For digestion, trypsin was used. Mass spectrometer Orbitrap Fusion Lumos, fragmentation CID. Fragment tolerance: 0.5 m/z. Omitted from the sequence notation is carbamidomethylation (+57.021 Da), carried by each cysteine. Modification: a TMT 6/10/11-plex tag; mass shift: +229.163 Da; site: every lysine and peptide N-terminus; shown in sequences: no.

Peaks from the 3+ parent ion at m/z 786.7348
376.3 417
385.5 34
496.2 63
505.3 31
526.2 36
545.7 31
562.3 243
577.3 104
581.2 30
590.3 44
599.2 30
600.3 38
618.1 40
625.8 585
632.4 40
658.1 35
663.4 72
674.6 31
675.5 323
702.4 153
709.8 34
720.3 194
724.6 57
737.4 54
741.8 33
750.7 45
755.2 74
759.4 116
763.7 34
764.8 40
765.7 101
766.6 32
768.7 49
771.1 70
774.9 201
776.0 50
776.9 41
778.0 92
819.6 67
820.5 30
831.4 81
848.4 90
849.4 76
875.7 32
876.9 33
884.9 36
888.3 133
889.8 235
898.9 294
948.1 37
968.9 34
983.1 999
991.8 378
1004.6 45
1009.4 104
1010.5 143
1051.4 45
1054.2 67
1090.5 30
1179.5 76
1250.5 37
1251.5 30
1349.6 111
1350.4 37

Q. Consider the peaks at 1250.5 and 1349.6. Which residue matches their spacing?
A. The difference is 99.1, which corresponds to valine (V), residue mass 99.1.

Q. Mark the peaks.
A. 376.3 [y1], 562.3 [y2], 663.4 [y3], 720.3 [y4], 1009.4 [y6], 505.3 [y6++], 577.3 [b3], 1051.4 [b7], 1250.5 [b9], 625.8 [b9++], 1349.6 [b10], 675.5 [b10++], 848.4 [b13++], 898.9 [b14++], 991.8 [b15++], 702.4 [y4-H2O], 831.4 [y5-H2O], 1090.5 [y7-H2O], 889.8 [b14-H2O++], 983.1 [b15-H2O++], 1251.5 [b9 M+1]

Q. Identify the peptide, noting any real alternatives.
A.
* SLM(+15.99)PDVYQAVCEGTWK [0.99]

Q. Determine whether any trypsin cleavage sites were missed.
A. None present.

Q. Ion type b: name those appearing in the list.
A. b3, b7, b9, b10, b13, b14 and b15.